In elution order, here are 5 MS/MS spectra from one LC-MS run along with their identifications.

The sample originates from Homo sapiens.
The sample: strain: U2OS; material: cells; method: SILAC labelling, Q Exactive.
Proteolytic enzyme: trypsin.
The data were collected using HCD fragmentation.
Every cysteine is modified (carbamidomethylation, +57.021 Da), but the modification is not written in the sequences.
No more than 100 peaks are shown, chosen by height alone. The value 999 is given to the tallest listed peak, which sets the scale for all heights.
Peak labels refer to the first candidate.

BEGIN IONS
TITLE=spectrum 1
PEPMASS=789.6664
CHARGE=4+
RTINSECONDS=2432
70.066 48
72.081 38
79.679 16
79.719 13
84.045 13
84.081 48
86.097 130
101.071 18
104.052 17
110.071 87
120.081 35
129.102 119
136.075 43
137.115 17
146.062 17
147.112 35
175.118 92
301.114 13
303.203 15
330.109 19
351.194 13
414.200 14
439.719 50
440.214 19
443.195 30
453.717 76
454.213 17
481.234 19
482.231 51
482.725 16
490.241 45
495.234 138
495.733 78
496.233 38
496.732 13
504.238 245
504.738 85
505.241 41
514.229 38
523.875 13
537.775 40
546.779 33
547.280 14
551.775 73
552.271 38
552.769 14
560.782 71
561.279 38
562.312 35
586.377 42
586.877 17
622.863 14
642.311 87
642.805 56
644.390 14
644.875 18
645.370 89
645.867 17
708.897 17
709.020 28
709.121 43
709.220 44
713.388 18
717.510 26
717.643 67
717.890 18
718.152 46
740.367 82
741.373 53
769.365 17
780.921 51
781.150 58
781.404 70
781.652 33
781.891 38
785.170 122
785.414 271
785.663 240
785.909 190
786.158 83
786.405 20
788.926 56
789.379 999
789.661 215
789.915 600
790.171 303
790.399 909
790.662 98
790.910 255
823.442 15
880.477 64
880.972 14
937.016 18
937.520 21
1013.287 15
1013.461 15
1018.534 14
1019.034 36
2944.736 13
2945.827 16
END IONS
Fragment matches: y1 175.118 | y9++ 586.377 | y13++ 823.442 | y14++ 880.477 | y15++ 937.016 | y16++ 1018.534 | y23++++ 717.643 | b6 769.365 | b7++ 453.717 | b8++ 504.238 | b9++ 560.782 | b10++ 642.311 | b8-H2O++ 495.234 | b9-H2O++ 551.775 | a1 146.062 | a6 741.373 | parent-H2O++++ 785.170 | parent-NH3++++ 785.414 | parent++++ 789.661 | int(YINN) 505.241 | imm. P 70.066 | imm. E-H2O 84.045 | imm. K-NH3 84.081 | imm. L/I 86.097 | imm. M 104.052 | imm. H 110.071 | imm. Y 136.075 | b8-H2O++ 13C 495.733 | b8-H2O++ 13C2 496.233 | b8-H2O++ 13C3 496.732 | b8++ 13C 504.738 | b9-H2O++ 13C 552.271 | b9-H2O++ 13C2 552.769 | b9++ 13C 561.279 | y9++ 13C 586.877 | y23++++ 13C 717.890 | parent-NH3++++ 13C 785.663 | parent-NH3++++ 13C2 785.909 | parent-NH3++++ 13C3 786.158 | parent++++ 13C 789.915 | parent++++ 13C2 790.171 | y14++ 13C 880.972 | y15++ 13C 937.520
Putative peptide: (+42.01)-MDIRPNHTIYINNMNDKIKKEELKR, fairly high
Share of listed intensity explained: 50%

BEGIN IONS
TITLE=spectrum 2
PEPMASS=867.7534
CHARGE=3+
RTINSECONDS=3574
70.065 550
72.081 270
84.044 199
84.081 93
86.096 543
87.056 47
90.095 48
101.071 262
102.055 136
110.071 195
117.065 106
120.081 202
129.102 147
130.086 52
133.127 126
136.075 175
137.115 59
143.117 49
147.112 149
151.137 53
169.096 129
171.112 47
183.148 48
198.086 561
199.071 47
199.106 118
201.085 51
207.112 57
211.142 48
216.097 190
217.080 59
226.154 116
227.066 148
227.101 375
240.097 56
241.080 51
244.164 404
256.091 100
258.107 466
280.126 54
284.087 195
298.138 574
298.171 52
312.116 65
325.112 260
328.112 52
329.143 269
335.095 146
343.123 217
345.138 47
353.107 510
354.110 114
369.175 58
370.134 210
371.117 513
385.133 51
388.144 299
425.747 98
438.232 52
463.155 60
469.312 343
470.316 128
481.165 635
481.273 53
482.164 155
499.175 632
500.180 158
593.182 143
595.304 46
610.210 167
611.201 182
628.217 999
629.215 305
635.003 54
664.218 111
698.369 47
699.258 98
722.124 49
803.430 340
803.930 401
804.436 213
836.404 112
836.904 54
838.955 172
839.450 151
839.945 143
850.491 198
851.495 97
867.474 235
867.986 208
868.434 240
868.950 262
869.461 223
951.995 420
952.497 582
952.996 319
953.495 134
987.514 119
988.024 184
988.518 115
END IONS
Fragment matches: y1 147.112 | y2 244.164 | y4 469.312 | y7 850.491 | y7++ 425.747 | y12++ 698.369 | y14++ 803.430 | y15++ 838.955 | y17++ 951.995 | y18++ 987.514 | b2 227.066 | b3 284.087 | b4 371.117 | b5 499.175 | b6 628.217 | b7 699.258 | y1-H2O 129.102 | y1-NH3 130.086 | y2-H2O 226.154 | b4-H2O 353.107 | b5-H2O 481.165 | b6-H2O 610.210 | a1 84.044 | a2 199.071 | a3 256.091 | a4 343.123 | int(AP) 169.096 | int(PL-CO) 183.148 | int(SQ-H2O) 198.086 | int(PE-CO) 199.106 | int(EA) 201.085 | int(PL) 211.142 | int(SQ) 216.097 | int(SE) 217.080 | int(PE) 227.101 | int(QE-H2O) 240.097 | int(QE) 258.107 | int(EAP-H2O) 280.126 | int(EAP) 298.138 | int(QEA) 329.143 | int(SQE) 345.138 | int(APEA) 369.175 | int(DGSQ) 388.144 | int(PEAPLS) 595.304 | imm. P 70.065 | imm. K-NH3 84.081 | imm. L/I 86.096 | imm. Q 101.071 | imm. E 102.055 | imm. H 110.071 | imm. F 120.081 | b4-H2O 13C 354.110 | y4 13C 470.316 | b5-H2O 13C 482.164 | b5 13C 500.180 | b6 13C 629.215 | y14++ 13C 803.930 | y14++ 13C2 804.436 | y15++ 13C 839.450 | y15++ 13C2 839.945 | y7 13C 851.495 | y17++ 13C 952.497 | y17++ 13C2 952.996 | y17++ 13C3 953.495 | y18++ 13C 988.024 | y18++ 13C2 988.518
Putative peptide: (-17.03)-QDGSQEAPEAPLSSELEPFHPKPK, high
Share of listed intensity explained: 80%

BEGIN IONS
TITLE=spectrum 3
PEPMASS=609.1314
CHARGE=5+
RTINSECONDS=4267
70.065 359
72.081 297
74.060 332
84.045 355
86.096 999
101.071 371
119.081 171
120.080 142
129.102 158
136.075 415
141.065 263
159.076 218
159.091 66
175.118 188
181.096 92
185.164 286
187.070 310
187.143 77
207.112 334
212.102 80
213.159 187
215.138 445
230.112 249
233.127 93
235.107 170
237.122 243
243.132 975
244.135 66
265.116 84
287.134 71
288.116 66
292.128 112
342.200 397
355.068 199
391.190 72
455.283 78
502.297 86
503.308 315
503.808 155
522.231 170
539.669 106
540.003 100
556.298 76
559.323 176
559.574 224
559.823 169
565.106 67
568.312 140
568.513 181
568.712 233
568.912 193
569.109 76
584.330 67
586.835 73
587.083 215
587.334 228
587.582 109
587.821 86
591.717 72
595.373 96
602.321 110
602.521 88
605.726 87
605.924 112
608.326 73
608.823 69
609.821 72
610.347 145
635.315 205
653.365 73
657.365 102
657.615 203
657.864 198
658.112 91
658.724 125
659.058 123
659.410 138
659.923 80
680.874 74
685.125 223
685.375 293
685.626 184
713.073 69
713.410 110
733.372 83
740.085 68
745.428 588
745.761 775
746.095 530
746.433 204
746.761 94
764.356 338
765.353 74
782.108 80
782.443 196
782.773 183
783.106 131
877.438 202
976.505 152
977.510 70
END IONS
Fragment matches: y1 175.118 | y9++ 595.373 | y10++ 659.410 | y12+++ 539.669 | y15+++ 658.724 | y16+++ 713.073 | y17+++ 745.428 | b2 187.070 | b3 288.116 | a2 159.076 | parent-NH3^5 605.726 | imm. P 70.065 | imm. V 72.081 | imm. T 74.060 | imm. E-H2O 84.045 | imm. L/I 86.096 | imm. Q 101.071 | imm. Y 136.075 | imm. W 159.091 | y12+++ 13C 540.003 | parent-NH3^5 13C 605.924 | y15+++ 13C 659.058 | y16+++ 13C 713.410 | y17+++ 13C 745.761 | y17+++ 13C2 746.095 | y17+++ 13C3 746.433
Putative peptide: ADTQTYQPYNKDWIKEKIYVLLRR, fairly high
Share of listed intensity explained: 37%

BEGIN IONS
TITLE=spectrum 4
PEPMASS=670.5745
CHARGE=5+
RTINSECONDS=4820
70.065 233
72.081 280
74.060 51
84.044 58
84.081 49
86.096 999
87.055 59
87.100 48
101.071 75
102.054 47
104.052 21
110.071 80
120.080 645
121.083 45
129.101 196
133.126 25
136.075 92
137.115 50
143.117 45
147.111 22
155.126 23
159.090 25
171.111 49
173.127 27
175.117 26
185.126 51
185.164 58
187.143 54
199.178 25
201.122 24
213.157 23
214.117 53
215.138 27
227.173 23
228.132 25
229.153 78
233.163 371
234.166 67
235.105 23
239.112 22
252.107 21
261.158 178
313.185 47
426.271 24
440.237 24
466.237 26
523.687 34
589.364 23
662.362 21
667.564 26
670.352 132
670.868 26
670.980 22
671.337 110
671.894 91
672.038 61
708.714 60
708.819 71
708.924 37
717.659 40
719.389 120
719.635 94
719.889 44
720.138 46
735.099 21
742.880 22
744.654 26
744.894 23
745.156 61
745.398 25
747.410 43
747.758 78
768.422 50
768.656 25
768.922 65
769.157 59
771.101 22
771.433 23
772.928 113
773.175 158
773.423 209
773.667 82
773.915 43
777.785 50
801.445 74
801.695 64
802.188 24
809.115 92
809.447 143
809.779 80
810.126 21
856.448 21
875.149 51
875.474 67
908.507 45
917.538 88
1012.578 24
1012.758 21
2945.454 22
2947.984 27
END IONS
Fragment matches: y1 175.117 | y5 589.364 | y8 908.507 | y19+++ 747.410 | y20+++ 771.101 | y21+++ 809.115 | y23+++ 875.149 | b2 261.158 | b12++ 662.362 | a2 233.163 | int(VT-CO) 173.127 | int(LV-CO) 185.164 | int(IT-CO) 187.143 | int(LI-CO) 199.178 | int(VT) 201.122 | int(LV) 213.157 | int(IT) 215.138 | int(LI) 227.173 | int(LN) 228.132 | int(TH) 239.112 | int(HN) 252.107 | int(ITHN) 466.237 | imm. P 70.065 | imm. V 72.081 | imm. T 74.060 | imm. E-H2O 84.044 | imm. K-NH3 84.081 | imm. L/I 86.096 | imm. N 87.055 | imm. E 102.054 | imm. H 110.071 | imm. F 120.080 | imm. Y 136.075 | imm. L/I 13C 87.100 | imm. F 13C 121.083 | a2 13C 234.166 | y20+++ 13C 771.433 | y21+++ 13C 809.447 | y21+++ 13C2 809.779
Putative peptide: FLITHNPTNATLNKFTEELKKYGVTTLVR, fairly high
Share of listed intensity explained: 55%

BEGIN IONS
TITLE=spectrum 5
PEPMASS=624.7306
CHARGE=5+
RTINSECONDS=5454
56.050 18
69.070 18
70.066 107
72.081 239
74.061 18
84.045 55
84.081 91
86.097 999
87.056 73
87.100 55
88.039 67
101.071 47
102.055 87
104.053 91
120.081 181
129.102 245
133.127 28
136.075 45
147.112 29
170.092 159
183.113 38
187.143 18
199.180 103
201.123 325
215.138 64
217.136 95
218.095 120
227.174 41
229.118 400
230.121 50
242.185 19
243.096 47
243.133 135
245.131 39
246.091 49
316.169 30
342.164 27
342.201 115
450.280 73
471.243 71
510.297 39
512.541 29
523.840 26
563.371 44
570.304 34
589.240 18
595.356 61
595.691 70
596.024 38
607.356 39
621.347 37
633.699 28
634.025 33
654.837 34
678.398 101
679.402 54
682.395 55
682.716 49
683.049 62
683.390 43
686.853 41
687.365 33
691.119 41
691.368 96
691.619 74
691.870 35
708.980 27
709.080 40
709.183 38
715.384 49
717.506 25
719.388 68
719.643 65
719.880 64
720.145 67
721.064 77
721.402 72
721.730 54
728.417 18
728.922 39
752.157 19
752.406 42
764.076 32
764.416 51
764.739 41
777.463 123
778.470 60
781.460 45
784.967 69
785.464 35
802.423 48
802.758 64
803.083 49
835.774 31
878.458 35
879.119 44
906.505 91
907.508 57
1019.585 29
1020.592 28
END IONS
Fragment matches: y1 147.112 | y1++ 74.061 | y3 450.280 | y4 563.371 | y11++ 728.417 | y12++ 784.967 | y14+++ 595.356 | y15+++ 633.699 | y16+++ 682.716 | y17+++ 721.064 | y18+++ 764.076 | y19+++ 802.423 | y21+++ 878.458 | b2 246.091 | b6 715.384 | y1-H2O 129.102 | a1 87.056 | a2 218.095 | imm. V 72.081 | imm. E-H2O 84.045 | imm. K-NH3 84.081 | imm. L/I 86.097 | imm. D 88.039 | imm. E 102.055 | imm. M 104.053 | imm. F 120.081 | imm. L/I 13C 87.100 | y14+++ 13C 595.691 | y14+++ 13C2 596.024 | y16+++ 13C 683.049 | y17+++ 13C 721.402 | y17+++ 13C2 721.730 | y18+++ 13C 764.416 | y12++ 13C 785.464 | y19+++ 13C 802.758
Putative peptide: NMIKEVDEDFDSKLSFREFLLIFRK, high
Share of listed intensity explained: 46%